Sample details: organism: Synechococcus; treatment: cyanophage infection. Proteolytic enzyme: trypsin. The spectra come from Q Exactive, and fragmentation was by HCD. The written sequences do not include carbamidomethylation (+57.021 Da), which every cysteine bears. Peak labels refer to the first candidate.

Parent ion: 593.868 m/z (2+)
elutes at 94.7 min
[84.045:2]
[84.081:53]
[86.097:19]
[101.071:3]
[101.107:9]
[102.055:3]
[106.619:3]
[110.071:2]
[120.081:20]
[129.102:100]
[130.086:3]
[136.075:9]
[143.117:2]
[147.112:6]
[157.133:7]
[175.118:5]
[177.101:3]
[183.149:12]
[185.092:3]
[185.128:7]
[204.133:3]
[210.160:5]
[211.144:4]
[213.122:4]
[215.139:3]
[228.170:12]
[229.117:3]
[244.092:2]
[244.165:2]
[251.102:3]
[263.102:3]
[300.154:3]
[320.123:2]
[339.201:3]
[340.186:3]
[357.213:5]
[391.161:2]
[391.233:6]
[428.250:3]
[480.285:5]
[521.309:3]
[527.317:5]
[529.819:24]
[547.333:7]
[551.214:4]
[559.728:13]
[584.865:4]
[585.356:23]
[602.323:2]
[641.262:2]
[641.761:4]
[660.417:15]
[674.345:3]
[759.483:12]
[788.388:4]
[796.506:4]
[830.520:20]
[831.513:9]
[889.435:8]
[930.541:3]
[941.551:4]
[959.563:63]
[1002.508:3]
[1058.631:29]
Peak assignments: {"147.112": "y(1) +K", "391.233": "y(3) +PF", "547.333": "y(4) +R", "759.483": "y(6) +IV", "830.520": "y(7) +A", "959.563": "y(8) +E", "480.285": "y(8)^2", "1058.631": "y(9) +V", "529.819": "y(9)^2", "228.170": "b(2) +KV", "357.213": "b(3) +E", "428.250": "b(4) +A", "796.506": "b(7) +IVR", "129.102": "y(1)-H2O", "130.086": "y(1)-NH3", "941.551": "y(8)-H2O", "521.309": "y(9)-NH3^2", "210.160": "b(2)-H2O", "211.144": "b(2)-NH3", "339.201": "b(3)-H2O", "340.186": "b(3)-NH3", "101.107": "a(1)", "584.865": "parent-H2O^2", "585.356": "parent-NH3^2", "157.133": "int AI-CO", "185.128": "int AI", "229.117": "int VE", "300.154": "int VEA", "84.045": "immonium E-H2O", "84.081": "immonium K-NH3", "86.097": "immonium L/I", "102.055": "immonium E", "120.081": "immonium F"}
Best hit: KVEAIVRPFK (probable, 85%) or KVEAVIRPFK (outside chance, 15%)
The order of two neighbouring residues is in doubt.
Modified residues: none
Monoisotopic mass: 1185.7234 Da
Intensity explained: 77%
Precursor neutral mass: 1185.721 Da
Residues whose order the peaks leave open: I5-V6, P8-F9